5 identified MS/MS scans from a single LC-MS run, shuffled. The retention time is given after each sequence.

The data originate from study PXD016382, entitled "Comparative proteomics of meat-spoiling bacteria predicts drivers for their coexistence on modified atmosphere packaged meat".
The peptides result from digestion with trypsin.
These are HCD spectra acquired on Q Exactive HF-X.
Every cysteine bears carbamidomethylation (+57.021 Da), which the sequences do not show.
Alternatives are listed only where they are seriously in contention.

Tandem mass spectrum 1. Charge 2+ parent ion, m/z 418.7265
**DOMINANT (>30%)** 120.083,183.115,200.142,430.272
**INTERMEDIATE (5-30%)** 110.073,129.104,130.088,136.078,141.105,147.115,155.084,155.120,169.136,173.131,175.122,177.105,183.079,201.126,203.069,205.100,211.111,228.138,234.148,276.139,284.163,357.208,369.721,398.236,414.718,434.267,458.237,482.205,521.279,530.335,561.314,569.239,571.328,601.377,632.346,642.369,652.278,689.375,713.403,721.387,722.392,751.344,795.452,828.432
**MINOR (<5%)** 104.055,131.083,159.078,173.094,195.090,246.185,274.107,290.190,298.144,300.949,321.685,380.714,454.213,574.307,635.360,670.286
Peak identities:
| m/z | ion |
|---|---|
| 147.115 | y1 |
| 234.148 | y2 |
| 430.272 | y4 |
| 561.314 | y5 |
| 689.375 | y7 |
| 205.100 | b2 |
| 276.139 | b3 |
| 129.104 | y1-H2O |
| 130.088 | y1-NH3 |
| 177.105 | a2 |
| 284.163 | int(PVS) |
| 104.055 | Imm-M |
| 120.083 | Imm-F |
Peptide call: FGAMPVSK
ID confidence: very strong, 99%
RT: 34.8 min

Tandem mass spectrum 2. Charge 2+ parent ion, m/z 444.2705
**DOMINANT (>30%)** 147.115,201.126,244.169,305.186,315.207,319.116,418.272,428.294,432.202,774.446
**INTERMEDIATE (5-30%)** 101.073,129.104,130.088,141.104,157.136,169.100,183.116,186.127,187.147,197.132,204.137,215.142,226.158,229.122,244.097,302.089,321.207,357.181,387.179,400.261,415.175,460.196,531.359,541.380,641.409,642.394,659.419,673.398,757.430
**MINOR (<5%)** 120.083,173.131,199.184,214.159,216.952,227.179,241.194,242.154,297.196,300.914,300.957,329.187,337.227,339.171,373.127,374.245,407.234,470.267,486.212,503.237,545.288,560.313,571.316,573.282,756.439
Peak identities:
| m/z | ion |
|---|---|
| 147.115 | y1 |
| 204.137 | y2 |
| 305.186 | y3 |
| 418.272 | y4 |
| 531.359 | y5 |
| 659.419 | y6 |
| 774.446 | y7 |
| 229.122 | b2 |
| 357.181 | b3 |
| 470.267 | b4 |
| 129.104 | y1-H2O |
| 130.088 | y1-NH3 |
| 186.127 | y2-H2O |
| 400.261 | y4-H2O |
| 641.409 | y6-H2O |
| 642.394 | y6-NH3 |
| 321.207 | y6-H2O 2+ |
| 756.439 | y7-H2O |
| 339.171 | b3-H2O |
| 201.126 | a2 |
| 329.187 | a3 |
| 101.073 | Imm-Q |
Peptide call: LDQILTGK
ID confidence: very strong, 99%
Likely co-fragmented peptide: TIIADGGIK, charge 2, m/z 444.27; its peaks: b2 215.142, y4 374.245, y6 560.313, b6 571.316, y7 673.398
RT: 37.2 min

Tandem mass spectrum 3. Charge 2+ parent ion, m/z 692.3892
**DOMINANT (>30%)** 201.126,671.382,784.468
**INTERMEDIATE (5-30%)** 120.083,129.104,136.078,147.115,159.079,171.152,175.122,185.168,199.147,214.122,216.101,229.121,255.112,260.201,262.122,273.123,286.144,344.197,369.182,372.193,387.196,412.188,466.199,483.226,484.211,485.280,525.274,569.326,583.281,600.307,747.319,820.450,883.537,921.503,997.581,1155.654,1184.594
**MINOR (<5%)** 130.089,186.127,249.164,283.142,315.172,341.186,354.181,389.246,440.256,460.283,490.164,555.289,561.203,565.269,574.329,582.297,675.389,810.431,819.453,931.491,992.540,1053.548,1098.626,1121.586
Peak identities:
| m/z | ion |
|---|---|
| 147.115 | y1 |
| 260.201 | y2 |
| 389.246 | y3 |
| 460.283 | y4 |
| 574.329 | y5 |
| 671.382 | y6 |
| 784.468 | y7 |
| 883.537 | y8 |
| 997.581 | y9 |
| 1098.626 | y10 |
| 1155.654 | y11 |
| 229.121 | b2 |
| 286.144 | b3 |
| 387.196 | b4 |
| 600.307 | b6 |
| 129.104 | y1-H2O |
| 130.089 | y1-NH3 |
| 569.326 | y11-H2O 2+ |
| 369.182 | b4-H2O |
| 483.226 | b5-H2O |
| 484.211 | b5-NH3 |
| 582.297 | b6-H2O |
| 583.281 | b6-NH3 |
| 201.126 | a2 |
| 159.079 | int(GT) |
| 186.127 | int(NV-CO) |
| 214.122 | int(NV) |
| 216.101 | int(TN) |
| 255.112 | int(GTN-H2O) |
| 273.123 | int(GTN) |
| 283.142 | int(PNA) |
| 315.172 | int(TNV) |
| 372.193 | int(GTNV) |
| 412.188 | int(PNAE) |
| 525.274 | int(PNAEL) |
Peptide call: DIGTNVLPNAELK
ID confidence: very strong, 99%
RT: 48.6 min

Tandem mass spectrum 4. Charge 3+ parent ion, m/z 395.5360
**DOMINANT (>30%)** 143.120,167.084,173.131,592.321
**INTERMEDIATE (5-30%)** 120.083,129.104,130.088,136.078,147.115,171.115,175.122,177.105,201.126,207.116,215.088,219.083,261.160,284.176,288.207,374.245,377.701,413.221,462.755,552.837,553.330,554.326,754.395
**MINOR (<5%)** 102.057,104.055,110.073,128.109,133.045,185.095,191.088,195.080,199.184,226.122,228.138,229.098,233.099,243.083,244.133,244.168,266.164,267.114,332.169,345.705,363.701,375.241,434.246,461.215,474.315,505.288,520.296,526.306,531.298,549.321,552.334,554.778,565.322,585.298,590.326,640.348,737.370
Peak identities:
| m/z | ion |
|---|---|
| 147.115 | y1 |
| 284.176 | y2 |
| 413.221 | y3 |
| 207.116 | y3 2+ |
| 526.306 | y4 |
| 640.348 | y5 |
| 754.395 | y6 |
| 377.701 | y6 2+ |
| 434.246 | y7 2+ |
| 462.755 | y8 2+ |
| 129.104 | y1-H2O |
| 130.088 | y1-NH3 |
| 266.164 | y2-H2O |
| 737.370 | y6-NH3 |
| 243.083 | b2-H2O |
| 102.057 | a1 |
| 233.099 | a2 |
| 104.055 | Imm-M |
| 110.073 | Imm-H |
Peptide call: EMGINNIEHK
ID confidence: very strong, 99%
RT: 32.9 min

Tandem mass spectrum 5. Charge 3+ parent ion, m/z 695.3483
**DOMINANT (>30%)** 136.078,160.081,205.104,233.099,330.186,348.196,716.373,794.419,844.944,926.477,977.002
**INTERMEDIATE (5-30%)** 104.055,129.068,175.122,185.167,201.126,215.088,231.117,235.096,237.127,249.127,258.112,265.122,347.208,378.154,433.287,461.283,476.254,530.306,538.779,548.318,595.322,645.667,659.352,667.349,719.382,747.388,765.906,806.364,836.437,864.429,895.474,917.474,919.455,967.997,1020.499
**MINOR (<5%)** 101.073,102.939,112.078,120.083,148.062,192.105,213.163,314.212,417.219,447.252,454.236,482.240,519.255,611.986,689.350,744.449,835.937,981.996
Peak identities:
| m/z | ion |
|---|---|
| 175.122 | y1 |
| 347.208 | y3 |
| 476.254 | y4 |
| 747.388 | y6 |
| 482.240 | y8 2+ |
| 538.779 | y9 2+ |
| 595.322 | y10 2+ |
| 659.352 | y11 2+ |
| 716.373 | y12 2+ |
| 765.906 | y13 2+ |
| 794.419 | y14 2+ |
| 844.944 | y15 2+ |
| 926.477 | y16 2+ |
| 977.002 | y17 2+ |
| 233.099 | b2 |
| 330.186 | y3-NH3 |
| 835.937 | y15-H2O 2+ |
| 836.437 | y15-NH3 2+ |
| 917.474 | y16-H2O 2+ |
| 967.997 | y17-H2O 2+ |
| 215.088 | b2-H2O |
| 378.154 | b3-H2O |
| 205.104 | a2 |
| 689.350 | precursor-H2O 3+ |
| 237.127 | int(TY-CO) |
| 265.122 | int(TY) |
| 101.073 | Imm-Q |
| 104.055 | Imm-M |
| 136.078 | Imm-Y |
Peptide call: MTYTGVNQILTDRDEATR
ID confidence: very strong, 99%
Likely co-fragmented peptide: GAEITISAEGADEK, charge 2, m/z 695.85; its peaks: b2 129.068, b3 258.112, y8 806.364, y9 919.455, y10 1020.499
RT: 44.8 min